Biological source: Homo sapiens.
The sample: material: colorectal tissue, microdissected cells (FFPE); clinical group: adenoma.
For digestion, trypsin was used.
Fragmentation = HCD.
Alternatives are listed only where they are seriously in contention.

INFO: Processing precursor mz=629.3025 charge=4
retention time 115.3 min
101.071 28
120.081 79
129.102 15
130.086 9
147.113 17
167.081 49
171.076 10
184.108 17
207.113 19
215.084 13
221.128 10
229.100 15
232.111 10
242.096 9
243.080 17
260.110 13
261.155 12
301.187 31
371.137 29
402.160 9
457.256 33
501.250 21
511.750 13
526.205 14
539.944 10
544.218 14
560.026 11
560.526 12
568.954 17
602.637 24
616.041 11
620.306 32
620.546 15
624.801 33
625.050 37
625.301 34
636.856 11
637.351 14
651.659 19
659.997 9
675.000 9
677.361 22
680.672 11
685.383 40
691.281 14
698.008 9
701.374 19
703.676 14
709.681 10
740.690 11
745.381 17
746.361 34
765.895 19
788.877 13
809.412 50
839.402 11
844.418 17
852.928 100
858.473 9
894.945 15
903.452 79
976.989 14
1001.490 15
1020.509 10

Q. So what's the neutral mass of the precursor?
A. The neutral mass is 2513.181 Da, from (m/z − 1.00728) × 4.

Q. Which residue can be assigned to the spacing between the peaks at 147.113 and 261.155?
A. Spacing 114.042 -> asparagine (N), residue mass 114.043.

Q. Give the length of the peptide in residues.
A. A total of 21 residues.

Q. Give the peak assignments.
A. y(1) +K = 147.113, y(2) +N = 261.155, y(10)++ = 637.351, y(11)++ +Q = 701.374, y(12)++ +E = 765.895, y(13)++ +S = 809.412, y(13)+++ = 539.944, y(14)++ +S = 852.928, y(14)+++ = 568.954, y(15)++ +T = 903.452, y(15)+++ = 602.637, y(16)++ +F = 976.989, y(16)+++ = 651.659, y(17)++ +S = 1020.509, y(17)+++ = 680.672, y(18)+++ +S = 709.681, y(1)-H2O = 129.102, y(1)-NH3 = 130.086, y(14)-NH3++ = 844.418, y(15)-NH3++ = 894.945, b(2)-H2O = 242.096, b(2)-NH3 = 243.080, b(3)-NH3 = 371.137, b(5)-H2O = 544.218, b(6)-H2O = 691.281, a(1) = 101.071, a(2) = 232.111, prec-H2O++++ = 624.801, prec-NH3++++ = 625.050, immonium F = 120.081, prec-NH3++++ M+1 = 625.301

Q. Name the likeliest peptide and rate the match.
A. QMQSSFTSSEQELERLRSENK
How sure: firm, 99%

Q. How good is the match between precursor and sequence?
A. Theory gives m/z 629.3027; the error is then -0.3 ppm.